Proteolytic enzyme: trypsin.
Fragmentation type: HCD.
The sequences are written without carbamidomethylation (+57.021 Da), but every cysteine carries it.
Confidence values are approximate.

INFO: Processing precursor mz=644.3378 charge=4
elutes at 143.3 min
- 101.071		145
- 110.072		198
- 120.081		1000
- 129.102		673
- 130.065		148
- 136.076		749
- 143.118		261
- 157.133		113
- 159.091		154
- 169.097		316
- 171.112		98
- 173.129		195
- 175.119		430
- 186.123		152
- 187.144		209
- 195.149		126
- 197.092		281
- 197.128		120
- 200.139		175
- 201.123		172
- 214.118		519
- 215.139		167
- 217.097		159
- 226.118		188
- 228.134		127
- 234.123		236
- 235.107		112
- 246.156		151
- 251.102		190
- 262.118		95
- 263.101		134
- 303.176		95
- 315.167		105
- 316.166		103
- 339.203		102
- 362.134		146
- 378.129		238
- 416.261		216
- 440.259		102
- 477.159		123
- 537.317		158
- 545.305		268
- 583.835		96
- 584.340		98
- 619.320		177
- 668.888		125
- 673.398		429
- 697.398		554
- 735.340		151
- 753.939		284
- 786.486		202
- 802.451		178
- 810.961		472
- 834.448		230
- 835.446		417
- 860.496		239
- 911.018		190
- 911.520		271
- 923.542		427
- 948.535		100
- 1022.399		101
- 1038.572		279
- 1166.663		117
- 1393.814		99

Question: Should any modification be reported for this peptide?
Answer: The answer is no.

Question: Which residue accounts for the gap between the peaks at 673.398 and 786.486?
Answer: Spacing 113.088 -> leucine or isoleucine (L/I), residue mass 113.084.

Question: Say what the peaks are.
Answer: y1 +R (175.119) | y2 +Q (303.176) | y3 +I (416.261) | y4 +E (545.305) | y5 +K (673.398) | y6 +I (786.486) | y7 +H (923.542) | y8 +D (1038.572) | y9 +K (1166.663) | y9++ (583.835) | y11++ +GL (668.888) | y12++ +G (697.398) | y13++ +L (753.939) | y14++ +N (810.961) | y15++ +V (860.496) | y16++ +T (911.018) | b2 +VN (214.118) | y14-NH3++ (802.451) | b2-NH3 (197.092) | a2 (186.123) | int LG-CO (143.118) | int LG (171.112) | int TV-CO (173.129) | int NL-CO (200.139) | int TV (201.123) | int NL (228.134) | int NF-CO (234.123) | int FD-CO (235.107) | int NF (262.118) | int FD (263.101) | int TVN (315.167) | int FDD (378.129) | Imm-Q (101.071) | Imm-H (110.072) | Imm-F (120.081) | Imm-Y (136.076) | y9++ iso1 (584.340) | y16++ iso1 (911.520)

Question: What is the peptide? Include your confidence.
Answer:
* VNFDDYTVNLGGLKDHIKEIQR, probability 0.99

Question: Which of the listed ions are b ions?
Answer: b2.

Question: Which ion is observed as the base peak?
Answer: For m/z 120.081, the assignment is Imm-F: the immonium ion of phenylalanine.

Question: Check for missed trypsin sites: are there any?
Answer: Count: 2. Location: after K14 and K18.